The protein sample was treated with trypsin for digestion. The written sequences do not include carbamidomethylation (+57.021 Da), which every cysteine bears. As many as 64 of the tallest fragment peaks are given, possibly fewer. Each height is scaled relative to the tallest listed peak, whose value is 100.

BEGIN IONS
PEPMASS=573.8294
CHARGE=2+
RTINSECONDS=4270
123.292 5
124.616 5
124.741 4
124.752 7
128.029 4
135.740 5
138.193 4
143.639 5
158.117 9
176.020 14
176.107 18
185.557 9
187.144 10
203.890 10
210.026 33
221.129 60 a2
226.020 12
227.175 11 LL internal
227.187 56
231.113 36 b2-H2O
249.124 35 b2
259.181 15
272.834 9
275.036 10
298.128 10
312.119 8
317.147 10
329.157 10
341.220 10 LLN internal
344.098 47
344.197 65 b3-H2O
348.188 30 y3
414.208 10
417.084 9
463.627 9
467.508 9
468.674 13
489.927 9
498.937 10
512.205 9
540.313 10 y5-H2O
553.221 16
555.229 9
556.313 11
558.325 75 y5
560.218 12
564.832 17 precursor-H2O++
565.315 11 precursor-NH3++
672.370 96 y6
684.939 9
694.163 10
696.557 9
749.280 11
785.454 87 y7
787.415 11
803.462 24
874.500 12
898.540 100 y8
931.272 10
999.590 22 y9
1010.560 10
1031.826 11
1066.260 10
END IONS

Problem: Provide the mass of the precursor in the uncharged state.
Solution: 1145.644 Da, found by subtracting 1.00728 from the m/z and multiplying the difference by 2.

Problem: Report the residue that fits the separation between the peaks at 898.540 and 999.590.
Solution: The gap equals 101.050 and corresponds to threonine (T), which has a residue mass of 101.048.

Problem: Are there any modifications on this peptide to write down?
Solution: No modifications to list.

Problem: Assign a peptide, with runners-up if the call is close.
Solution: FTLLNPISNK
Certainty: 99%

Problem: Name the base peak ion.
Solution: Ion y8 is the peak at m/z 898.540: the last 8 residues (LLNPISNK), charge 1+.

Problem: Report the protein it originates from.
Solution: Protein NO VEIN C-terminal domain-containing protein (cbdbA1489, A0A916KNB6), residues 86 to 95.

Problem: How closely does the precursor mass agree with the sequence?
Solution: That is an error of -0.2 ppm, since the calculated m/z is 573.8295.